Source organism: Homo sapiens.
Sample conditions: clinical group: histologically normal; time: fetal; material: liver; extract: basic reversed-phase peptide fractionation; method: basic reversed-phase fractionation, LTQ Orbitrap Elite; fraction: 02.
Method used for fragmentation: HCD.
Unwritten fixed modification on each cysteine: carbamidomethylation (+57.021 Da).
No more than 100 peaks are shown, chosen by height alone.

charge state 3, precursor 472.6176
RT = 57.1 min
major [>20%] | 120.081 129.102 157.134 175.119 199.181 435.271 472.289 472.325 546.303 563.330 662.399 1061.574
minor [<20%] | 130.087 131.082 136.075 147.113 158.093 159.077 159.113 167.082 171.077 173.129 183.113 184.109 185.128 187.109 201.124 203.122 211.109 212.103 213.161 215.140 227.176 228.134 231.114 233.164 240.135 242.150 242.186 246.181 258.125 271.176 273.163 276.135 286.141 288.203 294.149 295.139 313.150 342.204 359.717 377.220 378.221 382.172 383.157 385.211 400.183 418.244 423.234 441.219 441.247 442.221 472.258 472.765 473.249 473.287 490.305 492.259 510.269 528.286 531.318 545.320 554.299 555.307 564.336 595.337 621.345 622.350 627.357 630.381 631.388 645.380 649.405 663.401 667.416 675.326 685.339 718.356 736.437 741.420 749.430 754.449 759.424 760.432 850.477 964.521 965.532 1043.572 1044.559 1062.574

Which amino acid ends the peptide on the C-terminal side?
Arginine (R)

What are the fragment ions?
- y1, 175.119
- y2, 288.203
- y3, 435.271
- y4, 563.330
- y5, 662.399
- y6, 749.430
- y7, 850.477
- y8, 964.521
- y9, 1061.574
- y10^2, 595.337
- b2, 227.176
- b6, 667.416
- b7, 754.449
- y1-NH3, 158.093
- y2-NH3, 271.176
- y3-NH3, 418.244
- y4-H2O, 545.320
- y4-NH3, 546.303
- y9-H2O, 1043.572
- b6-H2O, 649.405
- b7-H2O, 736.437
- a2, 199.181
- internal SV-CO, 159.113
- internal PN-CO, 184.109
- internal SV, 187.109
- internal PN, 212.103
- internal VQ, 228.134
- internal LK, 242.186
- internal QF, 276.135
- internal PNT-H2O, 295.139
- internal PNT, 313.150
- internal PNTS, 400.183
- internal KPNT, 441.247
- immonium F, 120.081
- y4 M+1, 564.336
- y5 M+1, 663.401
- y8 M+1, 965.532
- y9 M+1, 1062.574

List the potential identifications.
{"LLKPNTSVQFLR": 0.99}

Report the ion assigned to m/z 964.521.
m/z 964.521: y8, the last 8 residues (NTSVQFLR), charge 1+.

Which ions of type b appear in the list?
b2, b6 and b7.

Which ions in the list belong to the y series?
y1, y2, y3, y4, y5, y6, y7, y8, y9 and y10.